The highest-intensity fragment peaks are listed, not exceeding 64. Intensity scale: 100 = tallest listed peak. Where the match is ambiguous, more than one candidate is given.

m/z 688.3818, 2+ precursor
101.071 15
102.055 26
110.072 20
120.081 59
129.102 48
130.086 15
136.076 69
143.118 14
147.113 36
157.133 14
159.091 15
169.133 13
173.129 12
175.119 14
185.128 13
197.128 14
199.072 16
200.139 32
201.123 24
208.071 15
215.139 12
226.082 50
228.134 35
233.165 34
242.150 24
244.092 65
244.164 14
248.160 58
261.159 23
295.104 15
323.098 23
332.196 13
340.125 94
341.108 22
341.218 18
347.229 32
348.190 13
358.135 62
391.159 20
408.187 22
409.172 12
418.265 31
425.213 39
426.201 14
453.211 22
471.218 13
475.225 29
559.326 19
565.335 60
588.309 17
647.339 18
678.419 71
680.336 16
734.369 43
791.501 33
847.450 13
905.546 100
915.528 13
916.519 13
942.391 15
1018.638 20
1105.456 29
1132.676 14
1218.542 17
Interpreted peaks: 147.113 y(1), 248.160 y(2), 347.229 y(3), 418.265 y(4), 565.335 y(5), 678.419 y(6), 791.501 y(7), 905.546 y(8), 1018.638 y(9), 1132.676 y(10), 244.092 b(2), 358.135 b(3), 471.218 b(4), 129.102 y(1)-H2O, 130.086 y(1)-NH3, 226.082 b(2)-H2O, 340.125 b(3)-H2O, 341.108 b(3)-NH3, 453.211 b(4)-H2O, 680.336 b(6)-H2O, 102.055 a(1), 173.129 VT-CO internal, 200.139 NI-CO internal, 201.123 VT internal, 228.134 NI internal, 233.165 IF-CO internal, 261.159 IF internal, 332.196 IFA internal, 341.218 INI internal, 120.081 immonium F
ID: ENNINIIFAVTK (0.99)
Modified residues: none | Formula: C62H102N16O19 | Monoisotopic mass: 1374.7507 Da | Precursor error: -1.2 ppm | Intensity explained: 63% | Protein match: Integrin beta (PSYICH_LOCUS2366, A0A9P0G808) | Organism: Psylliodes chrysocephalus | Stretches of unproven order: E1-N2

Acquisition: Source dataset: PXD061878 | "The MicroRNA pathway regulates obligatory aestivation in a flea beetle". This sample is of Psylliodes chrysocephalus origin. Sample conditions: material: whole body, adult females (pool of 4). Digest: trypsin. Note that the data were acquired on Q Exactive with HCD fragmentation.